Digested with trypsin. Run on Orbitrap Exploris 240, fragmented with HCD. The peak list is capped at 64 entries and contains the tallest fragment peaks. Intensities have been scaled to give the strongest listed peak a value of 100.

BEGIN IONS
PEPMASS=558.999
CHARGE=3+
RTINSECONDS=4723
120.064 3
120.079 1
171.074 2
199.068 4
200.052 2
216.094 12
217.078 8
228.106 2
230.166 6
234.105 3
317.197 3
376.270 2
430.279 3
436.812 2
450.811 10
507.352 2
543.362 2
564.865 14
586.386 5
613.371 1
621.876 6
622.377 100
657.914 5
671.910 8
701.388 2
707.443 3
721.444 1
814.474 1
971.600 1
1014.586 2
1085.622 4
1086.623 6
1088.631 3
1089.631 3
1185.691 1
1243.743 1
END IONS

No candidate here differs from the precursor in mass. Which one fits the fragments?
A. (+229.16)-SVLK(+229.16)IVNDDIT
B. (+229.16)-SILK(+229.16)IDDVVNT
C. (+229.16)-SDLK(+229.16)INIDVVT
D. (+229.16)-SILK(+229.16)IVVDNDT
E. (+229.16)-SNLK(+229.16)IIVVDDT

It is B, (+229.16)-SILK(+229.16)IDDVVNT.

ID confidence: 0.99
Peak annotations: {"120.064": "y1", "216.094": "y2-H2O", "217.078": "y2-NH3", "230.166": "cleaved tag", "234.105": "y2", "317.197": "b1", "430.279": "b2", "450.811": "b4 2+", "507.352": "b5 2+", "543.362": "b3", "564.865": "b6 2+", "613.371": "b7-H2O 2+", "622.377": "b7 2+", "671.910": "b8 2+", "701.388": "K(+229.16)IDD internal", "721.444": "b9 2+", "1243.743": "b7"}